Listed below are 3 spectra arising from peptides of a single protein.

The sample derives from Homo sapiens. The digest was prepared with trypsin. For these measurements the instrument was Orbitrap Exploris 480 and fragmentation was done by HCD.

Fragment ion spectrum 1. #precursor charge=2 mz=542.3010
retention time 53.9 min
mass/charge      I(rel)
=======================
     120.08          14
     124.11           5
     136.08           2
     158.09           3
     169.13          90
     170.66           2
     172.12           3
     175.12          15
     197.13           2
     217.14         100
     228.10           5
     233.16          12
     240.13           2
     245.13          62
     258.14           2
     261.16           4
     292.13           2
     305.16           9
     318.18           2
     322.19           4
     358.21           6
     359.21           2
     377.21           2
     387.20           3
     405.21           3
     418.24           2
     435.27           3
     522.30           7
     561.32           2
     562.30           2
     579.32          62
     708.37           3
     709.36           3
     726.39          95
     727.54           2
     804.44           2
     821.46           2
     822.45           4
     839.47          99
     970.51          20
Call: LMLFGSIFR
Estimated probability: 0.99
Fragment matches:
* 120.08 = imm F
* 158.09 = y1-NH3
* 175.12 = y1
* 217.14 = a2
* 233.16 = internal-LF-CO
* 240.13 = internal-GSI-H2O
* 245.13 = b2
* 258.14 = internal-GSI
* 261.16 = internal-LF
* 292.13 = internal-FGS
* 305.16 = y2-NH3
* 318.18 = internal-LFG
* 322.19 = y2
* 358.21 = b3
* 405.21 = internal-LFGS
* 418.24 = y3-NH3
* 435.27 = y3
* 522.30 = y4
* 562.30 = b5
* 579.32 = y5
* 708.37 = y6-H2O
* 709.36 = y6-NH3
* 726.39 = y6
* 821.46 = y7-H2O
* 822.45 = y7-NH3
* 839.47 = y7
* 970.51 = y8

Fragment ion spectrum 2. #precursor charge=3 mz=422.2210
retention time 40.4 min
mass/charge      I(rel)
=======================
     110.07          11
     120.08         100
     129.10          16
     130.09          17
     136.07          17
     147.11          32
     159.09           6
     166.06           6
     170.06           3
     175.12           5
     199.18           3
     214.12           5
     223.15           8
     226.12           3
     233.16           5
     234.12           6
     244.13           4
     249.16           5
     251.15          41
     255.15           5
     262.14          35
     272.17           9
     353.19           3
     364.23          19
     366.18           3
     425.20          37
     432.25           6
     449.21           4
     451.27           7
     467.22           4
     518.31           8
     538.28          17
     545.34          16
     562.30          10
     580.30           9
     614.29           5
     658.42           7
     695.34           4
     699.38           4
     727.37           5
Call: LHISEFLYDK
Estimated probability: 0.99
Fragment matches:
* 110.07 = imm H
* 120.08 = imm F
* 129.10 = y1-H2O
* 130.09 = y1-NH3
* 136.07 = imm Y
* 147.11 = y1
* 223.15 = a2
* 244.13 = y2-H2O
* 251.15 = b2
* 262.14 = y2
* 364.23 = b3
* 425.20 = y3
* 451.27 = b4
* 538.28 = y4
* 562.30 = b5-H2O
* 580.30 = b5
* 699.38 = a6
* 727.37 = b6

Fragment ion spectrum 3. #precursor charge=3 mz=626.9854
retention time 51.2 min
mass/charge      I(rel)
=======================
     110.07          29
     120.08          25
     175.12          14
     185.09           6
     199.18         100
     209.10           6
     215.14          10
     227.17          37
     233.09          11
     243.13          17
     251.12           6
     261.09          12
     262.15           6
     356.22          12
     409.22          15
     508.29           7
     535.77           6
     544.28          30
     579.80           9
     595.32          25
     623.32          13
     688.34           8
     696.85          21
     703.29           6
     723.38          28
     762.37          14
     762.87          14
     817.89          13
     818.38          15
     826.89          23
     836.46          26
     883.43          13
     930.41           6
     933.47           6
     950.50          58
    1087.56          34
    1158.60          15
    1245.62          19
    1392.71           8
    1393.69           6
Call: ILEMFSAHNLQSVFSR
Estimated probability: 0.99
Fragment matches:
* 110.07 = imm H
* 120.08 = imm F
* 175.12 = y1
* 199.18 = a2
* 209.10 = internal-AH
* 215.14 = internal-LE-CO
* 227.17 = b2
* 233.09 = internal-EM-CO
* 243.13 = internal-LE
* 261.09 = internal-EM
* 262.15 = y2
* 356.22 = b3
* 409.22 = y3
* 508.29 = y4
* 535.77 = y9-NH3^2
* 544.28 = y9^2
* 579.80 = y10^2
* 595.32 = y5
* 623.32 = y11^2
* 688.34 = y12-NH3^2
* 696.85 = y12^2
* 723.38 = y6
* 762.37 = y13^2
* 762.87 = y13^2 M+1
* 817.89 = y14-H2O^2
* 818.38 = y14-NH3^2
* 826.89 = y14^2
* 836.46 = y7
* 883.43 = y15^2
* 933.47 = y8-NH3
* 950.50 = y8
* 1087.56 = y9
* 1158.60 = y10
* 1245.62 = y11

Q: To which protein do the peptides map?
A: Putative ATP-dependent RNA helicase DHX57 (DHX57, Q6P158).

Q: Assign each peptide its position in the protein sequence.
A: LHISEFLYDK (387-396), ILEMFSAHNLQSVFSR (1008-1023), LMLFGSIFR (1071-1079).

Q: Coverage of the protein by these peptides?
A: 35/1386 residues (3%).